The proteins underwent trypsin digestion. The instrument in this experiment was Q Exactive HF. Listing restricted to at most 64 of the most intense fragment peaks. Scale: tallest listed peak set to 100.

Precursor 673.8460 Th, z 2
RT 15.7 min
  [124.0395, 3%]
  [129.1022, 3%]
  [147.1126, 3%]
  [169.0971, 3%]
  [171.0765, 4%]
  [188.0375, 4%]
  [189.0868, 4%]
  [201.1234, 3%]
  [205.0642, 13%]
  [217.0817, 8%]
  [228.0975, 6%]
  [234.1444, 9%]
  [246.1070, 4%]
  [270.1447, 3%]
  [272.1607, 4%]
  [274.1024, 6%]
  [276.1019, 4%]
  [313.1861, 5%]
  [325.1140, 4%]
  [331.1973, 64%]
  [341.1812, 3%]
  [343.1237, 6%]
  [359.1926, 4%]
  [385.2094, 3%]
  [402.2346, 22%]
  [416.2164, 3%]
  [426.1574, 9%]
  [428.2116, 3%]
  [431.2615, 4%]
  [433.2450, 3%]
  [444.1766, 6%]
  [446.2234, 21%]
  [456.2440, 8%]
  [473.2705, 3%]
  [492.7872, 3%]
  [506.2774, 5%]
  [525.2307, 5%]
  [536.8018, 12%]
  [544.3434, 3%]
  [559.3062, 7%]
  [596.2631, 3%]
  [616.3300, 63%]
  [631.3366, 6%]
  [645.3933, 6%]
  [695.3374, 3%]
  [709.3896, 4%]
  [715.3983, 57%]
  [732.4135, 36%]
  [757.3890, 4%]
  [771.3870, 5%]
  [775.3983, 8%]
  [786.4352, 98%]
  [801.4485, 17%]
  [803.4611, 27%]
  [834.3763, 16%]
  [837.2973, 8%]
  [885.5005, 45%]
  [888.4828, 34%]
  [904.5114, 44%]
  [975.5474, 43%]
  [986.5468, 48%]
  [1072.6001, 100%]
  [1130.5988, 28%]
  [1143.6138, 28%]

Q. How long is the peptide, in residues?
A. Its length is 14 residues.

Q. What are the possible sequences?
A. TN(deam)GSTVAVGIDPSK
Confidence: high

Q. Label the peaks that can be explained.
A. [(147.1126, "y1"), (234.1444, "y2"), (331.1973, "y3"), (446.2234, "y4"), (559.3062, "y5"), (616.3300, "y6"), (715.3983, "y7"), (786.4352, "y8"), (885.5005, "y9"), (986.5468, "y10"), (1130.5988, "y12"), (217.0817, "b2"), (274.1024, "b3"), (129.1022, "y1-H2O"), (313.1861, "y3-H2O"), (428.2116, "y4-H2O"), (385.2094, "y8-NH3++"), (343.1237, "b4-H2O"), (444.1766, "b5-H2O"), (189.0868, "a2"), (246.1070, "a3"), (201.1234, "int. TV"), (272.1607, "int. TVA"), (359.1926, "int. STVA")]

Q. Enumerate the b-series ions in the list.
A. b2 and b3.

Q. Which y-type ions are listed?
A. y1, y2, y3, y4, y5, y6, y7, y8, y9, y10 and y12.

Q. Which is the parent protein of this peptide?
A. KOW domain-containing protein (PPAR00522_LOCUS8717, A0A7S0UUH6, Polytomella parva), residues 89 to 102.

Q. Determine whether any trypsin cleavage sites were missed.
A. No missed sites.